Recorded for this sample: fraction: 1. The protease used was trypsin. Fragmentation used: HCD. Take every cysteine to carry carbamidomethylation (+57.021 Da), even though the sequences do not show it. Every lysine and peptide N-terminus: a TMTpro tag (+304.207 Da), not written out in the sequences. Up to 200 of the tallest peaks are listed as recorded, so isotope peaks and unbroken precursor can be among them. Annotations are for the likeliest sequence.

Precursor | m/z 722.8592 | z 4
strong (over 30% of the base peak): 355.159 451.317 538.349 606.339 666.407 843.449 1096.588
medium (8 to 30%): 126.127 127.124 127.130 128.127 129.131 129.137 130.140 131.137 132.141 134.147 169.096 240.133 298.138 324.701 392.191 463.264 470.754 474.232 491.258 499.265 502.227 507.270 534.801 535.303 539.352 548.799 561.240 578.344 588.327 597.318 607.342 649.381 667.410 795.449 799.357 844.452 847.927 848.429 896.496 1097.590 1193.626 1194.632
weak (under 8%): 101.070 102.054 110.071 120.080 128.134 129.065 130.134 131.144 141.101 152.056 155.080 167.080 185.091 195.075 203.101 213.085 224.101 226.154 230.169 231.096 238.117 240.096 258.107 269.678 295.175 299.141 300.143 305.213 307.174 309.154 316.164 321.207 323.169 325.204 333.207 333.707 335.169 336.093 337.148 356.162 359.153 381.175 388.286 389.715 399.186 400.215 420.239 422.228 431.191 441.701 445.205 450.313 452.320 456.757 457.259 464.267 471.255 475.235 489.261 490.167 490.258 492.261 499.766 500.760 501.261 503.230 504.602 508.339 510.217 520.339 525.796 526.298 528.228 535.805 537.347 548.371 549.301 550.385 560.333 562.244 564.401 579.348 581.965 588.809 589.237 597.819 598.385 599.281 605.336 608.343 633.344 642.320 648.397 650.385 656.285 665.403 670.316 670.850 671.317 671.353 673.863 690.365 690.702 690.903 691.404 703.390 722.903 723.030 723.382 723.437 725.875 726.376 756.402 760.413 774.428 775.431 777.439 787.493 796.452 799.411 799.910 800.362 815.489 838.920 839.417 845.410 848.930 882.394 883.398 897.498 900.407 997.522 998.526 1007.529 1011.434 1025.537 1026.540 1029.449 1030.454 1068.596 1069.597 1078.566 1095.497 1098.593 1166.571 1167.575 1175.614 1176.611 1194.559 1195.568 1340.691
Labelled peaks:
y1	451.317
y2	538.349
y2 2+	269.678
y3	666.407
y3 2+	333.707
y4	795.449
y5	896.496
y6	1025.537
y8	1193.626
y8 2+	597.318
y9	1340.691
y9 2+	670.850
y13 2+	847.927
b1	420.239
b2	507.270
b3	606.339
b4	703.390
b5	774.428
b8	1095.497
b9	1194.559
y2-H2O	520.339
y3-H2O	648.397
y3-NH3	649.381
y3-H2O 2+	324.701
y4-H2O	777.439
y4-NH3 2+	389.715
y6-H2O	1007.529
y7-H2O	1078.566
y8-H2O	1175.614
y8-NH3 2+	588.809
y13-H2O 2+	838.920
b2-H2O	489.261
b3-H2O	588.327
b6-H3PO4	843.449
b8-H3PO4	997.522
a3	578.344
a9	1166.571
int PA-CO	141.101
int PG	155.080
int PA	169.096
int ET-CO	203.101
int ET-H2O	213.085
int ET	231.096
int EQ-H2O	240.096
int PAA	240.133
int EQ	258.107
int PAE	298.138
int FPA	316.164
int PAS(+79.97)	336.093
int PAAD	355.159
int TEQ	359.153
int PAET	399.186
int ADFP	431.191
int FPAE	445.205
int PAS(+79.97)PG	490.167
int PAADF	502.227
int PAETE	528.228
int PAS(+79.97)PGV	589.237
int PAADFP	599.281
int PAETEQ	656.285
imm Q	101.070
imm E	102.054
imm F	120.080
whole tag	305.213
reporter	126.127
reporter	127.124
reporter	127.130
reporter	128.127
reporter	128.134
reporter	129.131
reporter	129.137
reporter	130.134
reporter	130.140
reporter	131.137
reporter	131.144
reporter	132.141
reporter	134.147
int PAE isotope	299.141
y3-H2O 2+ isotope	325.204
int PAAD isotope	356.162
y1 isotope	452.320
int PAADF isotope	503.230
y2 isotope	539.352
a3 isotope	579.348
y8 2+ isotope	597.819
b3 isotope	607.342
b3 2nd isotope	608.343
y3-NH3 isotope	650.385
y3 isotope	667.410
y9 2+ isotope	671.353
b5 isotope	775.431
y4 isotope	796.452
y13-H2O 2+ isotope	839.417
b6-H3PO4 isotope	844.452
y13 2+ isotope	848.429
y13 2+ 2nd isotope	848.930
y5 isotope	897.498
b8-H3PO4 isotope	998.526
y6 isotope	1026.540
a9 isotope	1167.575
y8-H2O isotope	1176.611
y8 isotope	1194.632
b9 isotope	1195.568
Top candidate: DSVPAS(+79.97)PGVPAADFPAETEQSK (high, 99%)
Elemental formula: C111[13C]14H197N26[15N]4O45P
Bonds covered: 15 of 21
Order not shown by the fragments: S6-G8, P10-D13, P15-A16